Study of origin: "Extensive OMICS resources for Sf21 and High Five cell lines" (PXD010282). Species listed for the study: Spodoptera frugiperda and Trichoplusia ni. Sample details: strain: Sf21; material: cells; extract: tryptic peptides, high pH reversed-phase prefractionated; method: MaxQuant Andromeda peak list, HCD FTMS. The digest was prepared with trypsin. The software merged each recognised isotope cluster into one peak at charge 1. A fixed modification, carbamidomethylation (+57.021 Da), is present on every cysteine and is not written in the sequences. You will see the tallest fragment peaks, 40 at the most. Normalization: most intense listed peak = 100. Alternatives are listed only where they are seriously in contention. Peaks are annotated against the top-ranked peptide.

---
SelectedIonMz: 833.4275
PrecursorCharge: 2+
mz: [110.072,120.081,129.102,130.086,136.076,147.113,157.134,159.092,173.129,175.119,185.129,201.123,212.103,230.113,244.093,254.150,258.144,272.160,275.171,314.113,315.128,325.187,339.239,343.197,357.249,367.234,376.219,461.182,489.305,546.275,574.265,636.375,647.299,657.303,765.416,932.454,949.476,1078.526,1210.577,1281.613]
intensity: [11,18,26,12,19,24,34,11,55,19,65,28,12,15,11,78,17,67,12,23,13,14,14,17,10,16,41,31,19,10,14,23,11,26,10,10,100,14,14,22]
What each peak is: 147.11: y1 | 275.17: y2 | 376.22: y3 | 489.31: y4 | 636.38: y5 | 765.42: y6 | 1210.58: y9 | 1281.61: y10 | 185.13: b2 | 272.16: b3 | 129.10: y1-H2O | 130.09: y1-NH3 | 258.14: y2-NH3 | 949.48: y7-H2O | 1078.53: y8-NH3 | 254.15: b3-H2O | 367.23: b4-H2O | 157.13: a2 | 173.13: SI-CO internal | 201.12: SI internal | 212.10: TQ-H2O internal | 230.11: TQ internal | 244.09: DQ internal | 315.13: ADQ internal | 325.19: LTQ-H2O internal | 343.20: LTQ internal | 120.08: immonium F | 159.09: immonium W
Shortlist:
- LASIADQW[Oxidation]EFLTQK 75%
Neutral mass: 1664.840 Da